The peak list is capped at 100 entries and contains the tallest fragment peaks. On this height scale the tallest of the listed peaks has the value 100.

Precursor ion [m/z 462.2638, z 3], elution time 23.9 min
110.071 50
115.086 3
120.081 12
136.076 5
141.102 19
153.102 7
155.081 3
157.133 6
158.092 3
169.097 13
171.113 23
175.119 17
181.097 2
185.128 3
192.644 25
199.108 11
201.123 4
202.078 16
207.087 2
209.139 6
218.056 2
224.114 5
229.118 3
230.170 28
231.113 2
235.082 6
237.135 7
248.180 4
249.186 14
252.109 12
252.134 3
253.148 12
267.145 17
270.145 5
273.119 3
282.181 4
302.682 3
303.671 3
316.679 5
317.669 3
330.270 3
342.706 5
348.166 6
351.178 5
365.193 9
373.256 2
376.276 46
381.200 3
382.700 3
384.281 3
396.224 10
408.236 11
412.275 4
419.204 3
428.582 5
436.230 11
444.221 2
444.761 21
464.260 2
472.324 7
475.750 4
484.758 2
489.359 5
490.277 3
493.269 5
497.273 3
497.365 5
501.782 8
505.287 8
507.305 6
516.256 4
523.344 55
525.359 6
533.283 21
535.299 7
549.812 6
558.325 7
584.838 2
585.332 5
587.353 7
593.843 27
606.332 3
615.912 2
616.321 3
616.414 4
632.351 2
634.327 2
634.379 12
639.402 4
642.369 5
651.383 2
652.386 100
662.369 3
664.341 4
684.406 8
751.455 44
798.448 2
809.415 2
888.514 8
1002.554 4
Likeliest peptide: TPALNHVEFK[TMT6plex] (0.99)
Monoisotopic mass: 1383.7713 Da | Stretches of unproven order: none
Interpreted peaks: 652.386 [y3], 523.344 [y2], 110.071 [Imm-H], 376.276 [y1], 751.455 [y4], 230.170 [whole tag], 593.843 [y8++], 171.113 [a2], 533.283 [int PALNH], 444.761 [y5++], 141.102 [int PA-CO], 169.097 [int PA], 634.379 [y3-H2O], 252.109 [int NH], 120.081 [Imm-F], 436.230 [int ALNH], 199.108 [b2], 396.224 [int PALN], 365.193 [int LNH], 501.782 [y6++], 888.514 [y5], 237.135 [int HV], 558.325 [y7++], 157.133 [int AL-CO], 549.812 [y7-NH3++], 209.139 [int HV-CO], 493.269 [y6-NH3++], 224.114 [int NH-CO], 428.582 [y9+++], 642.369 [y9++], 270.145 [b3], 351.178 [int NHV], 585.332 [y8-NH3++], 201.123 [int VE-CO], 282.181 [int PAL], 1002.554 [y6], 229.118 [int VE], 185.128 [int AL], 497.273 [b5], 317.669 [b6++], 252.134 [b3-H2O], 606.332 [a6], 616.321 [b6-H2O], 464.260 [int LNHV], 181.097 [b2-H2O], 584.838 [y8-H2O++], 632.351 [int PALNHV], 634.327 [b6]

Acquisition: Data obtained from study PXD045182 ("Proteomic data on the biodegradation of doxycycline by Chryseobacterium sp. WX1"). Taxon: Chryseobacterium sp. P567. Sample conditions: strain: WX1; material: cells; time: 24 h; medium: doxycycline degradation medium. Proteolysis: trypsin. Instrument: Orbitrap Exploris 480 (fragmentation by HCD).